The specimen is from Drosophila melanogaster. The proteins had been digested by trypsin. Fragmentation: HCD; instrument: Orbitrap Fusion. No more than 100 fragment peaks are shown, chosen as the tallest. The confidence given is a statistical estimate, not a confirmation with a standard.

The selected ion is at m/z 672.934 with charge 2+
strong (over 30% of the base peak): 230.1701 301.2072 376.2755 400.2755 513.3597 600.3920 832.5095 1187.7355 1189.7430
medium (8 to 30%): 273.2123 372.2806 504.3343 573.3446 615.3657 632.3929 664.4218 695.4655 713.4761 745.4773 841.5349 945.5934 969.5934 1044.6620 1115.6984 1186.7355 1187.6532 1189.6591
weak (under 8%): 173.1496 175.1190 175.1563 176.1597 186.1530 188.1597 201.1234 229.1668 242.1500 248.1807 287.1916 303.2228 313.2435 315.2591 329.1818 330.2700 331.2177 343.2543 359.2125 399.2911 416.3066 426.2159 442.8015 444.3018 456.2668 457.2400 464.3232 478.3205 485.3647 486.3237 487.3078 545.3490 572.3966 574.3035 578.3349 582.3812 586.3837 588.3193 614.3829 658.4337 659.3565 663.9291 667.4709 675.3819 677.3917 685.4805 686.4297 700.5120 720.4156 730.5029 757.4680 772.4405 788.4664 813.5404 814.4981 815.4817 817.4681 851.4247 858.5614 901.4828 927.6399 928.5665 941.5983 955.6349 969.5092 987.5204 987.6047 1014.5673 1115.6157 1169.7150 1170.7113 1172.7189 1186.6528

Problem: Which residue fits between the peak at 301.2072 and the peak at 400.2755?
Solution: Peak-to-peak difference 99.0683; matches valine (V), residue mass 99.0684.

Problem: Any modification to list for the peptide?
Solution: Yes. Modification list: a TMT 6/10/11-plex tag on the N-terminus and a TMT 6/10/11-plex tag on K8.

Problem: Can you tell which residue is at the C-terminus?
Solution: Lysine, i.e. K.

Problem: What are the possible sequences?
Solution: [+229.1629]-AVLSLQQK[+229.1629]
Reliability: secure

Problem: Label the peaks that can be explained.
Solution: 376.2755 (y1), 504.3343 (y2), 632.3929 (y3), 745.4773 (y4), 832.5095 (y5), 945.5934 (y6), 1044.6620 (y7), 301.2072 (b1), 400.2755 (b2), 513.3597 (b3), 600.3920 (b4), 713.4761 (b5), 841.5349 (b6), 969.5934 (b7), 486.3237 (y2-H2O), 487.3078 (y2-NH3), 614.3829 (y3-H2O), 615.3657 (y3-NH3), 814.4981 (y5-H2O), 815.4817 (y5-NH3), 928.5665 (y6-NH3), 582.3812 (b4-H2O), 695.4655 (b5-H2O), 273.2123 (a1), 372.2806 (a2), 485.3647 (a3), 572.3966 (a4), 685.4805 (a5), 813.5404 (a6), 941.5983 (a7), 663.9291 (p-H2O++), 664.4218 (p-NH3++), 201.1234 (internal LS), 242.1500 (internal LQ), 329.1818 (internal SLQ), 457.2400 (internal SLQQ), 230.1701 (whole tag)

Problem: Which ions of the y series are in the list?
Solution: y1, y2, y3, y4, y5, y6 and y7.

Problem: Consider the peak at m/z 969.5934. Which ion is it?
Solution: Assignment for m/z 969.5934: b7, i.e. the first 7 residues (AVLSLQQ), charge 1+.